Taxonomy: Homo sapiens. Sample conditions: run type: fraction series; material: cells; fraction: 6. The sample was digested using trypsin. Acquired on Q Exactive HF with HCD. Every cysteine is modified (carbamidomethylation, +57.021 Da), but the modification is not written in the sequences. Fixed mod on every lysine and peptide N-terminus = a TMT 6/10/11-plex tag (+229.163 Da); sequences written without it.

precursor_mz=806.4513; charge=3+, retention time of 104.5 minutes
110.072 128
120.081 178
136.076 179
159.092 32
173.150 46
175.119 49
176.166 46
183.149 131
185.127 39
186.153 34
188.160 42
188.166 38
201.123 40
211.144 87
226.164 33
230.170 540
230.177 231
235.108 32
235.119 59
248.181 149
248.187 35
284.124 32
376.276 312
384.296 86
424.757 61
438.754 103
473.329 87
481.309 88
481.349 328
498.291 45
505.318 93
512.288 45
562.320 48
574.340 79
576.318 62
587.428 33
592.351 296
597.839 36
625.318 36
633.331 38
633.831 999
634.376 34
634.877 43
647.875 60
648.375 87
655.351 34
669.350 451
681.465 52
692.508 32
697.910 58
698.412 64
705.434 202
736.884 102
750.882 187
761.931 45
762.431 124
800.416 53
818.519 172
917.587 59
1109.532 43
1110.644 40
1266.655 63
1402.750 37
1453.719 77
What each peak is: y1 +K 376.276, y2 +E 505.318, y3 +S 592.351, y4 +L 705.434, y5 +L 818.519, y6 +V 917.587, b1 +K 587.428, b3++ +CE 438.754, b4++ +F 512.288, b5++ +Q 576.318, b6 +D 1266.655, b6++ 633.831, b7++ +A 669.350, b8++ +Y 750.882, b9++ +V 800.416, y3-H2O 574.340, b6-NH3++ 625.318, int(LS) 201.123, int(AY) 235.108, immonium F 120.081, immonium Y 136.076, tag ion 230.170
Leading candidate: KCEFQDAYVLLSEK 99%
Mods: only the fixed ones
Formula: C101[13C]12H180N21[15N]3O31S
Precursor error: +1.7 ppm
Matched intensity: 59%
Bonds covered: 12 of 13
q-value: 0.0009
From protein: 60 kDa heat shock protein, mitochondrial (HSPD1, P10809)
Location: 236-249
Species: Homo sapiens
Measured neutral mass: 2416.332 Da
Termini: one end was not made by the enzyme